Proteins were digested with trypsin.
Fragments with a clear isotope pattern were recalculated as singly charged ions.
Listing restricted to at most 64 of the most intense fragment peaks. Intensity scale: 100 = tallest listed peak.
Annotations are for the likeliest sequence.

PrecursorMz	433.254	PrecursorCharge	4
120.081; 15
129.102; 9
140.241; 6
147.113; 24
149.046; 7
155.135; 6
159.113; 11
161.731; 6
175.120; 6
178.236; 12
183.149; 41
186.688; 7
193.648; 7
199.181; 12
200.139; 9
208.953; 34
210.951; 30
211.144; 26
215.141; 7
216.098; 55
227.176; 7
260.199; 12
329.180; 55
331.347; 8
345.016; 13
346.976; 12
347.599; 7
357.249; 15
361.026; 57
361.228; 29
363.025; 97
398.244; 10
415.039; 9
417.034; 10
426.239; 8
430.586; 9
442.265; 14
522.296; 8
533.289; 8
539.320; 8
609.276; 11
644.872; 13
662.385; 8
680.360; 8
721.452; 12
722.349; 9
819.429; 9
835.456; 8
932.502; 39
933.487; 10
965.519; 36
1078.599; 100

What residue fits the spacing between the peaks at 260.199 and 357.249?
The match is proline (P): gap 97.050, residue mass 97.053.

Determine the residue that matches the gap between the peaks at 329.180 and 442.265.
Observed difference: 113.085. Matching residue: leucine or isoleucine (L/I). Residue mass: 113.084.

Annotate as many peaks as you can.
[(147.113, "y1"), (260.199, "y2"), (357.249, "y3"), (721.452, "y6"), (361.228, "y6^2+"), (965.519, "y8"), (1078.599, "y9"), (644.872, "y11^2+"), (216.098, "b2"), (329.180, "b3"), (442.265, "b4"), (539.320, "b5"), (129.102, "y1-H2O"), (522.296, "b5-NH3")]

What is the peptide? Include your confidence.
TNIIPIIEDARHPLK - 0.99

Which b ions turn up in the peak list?
b2, b3, b4 and b5.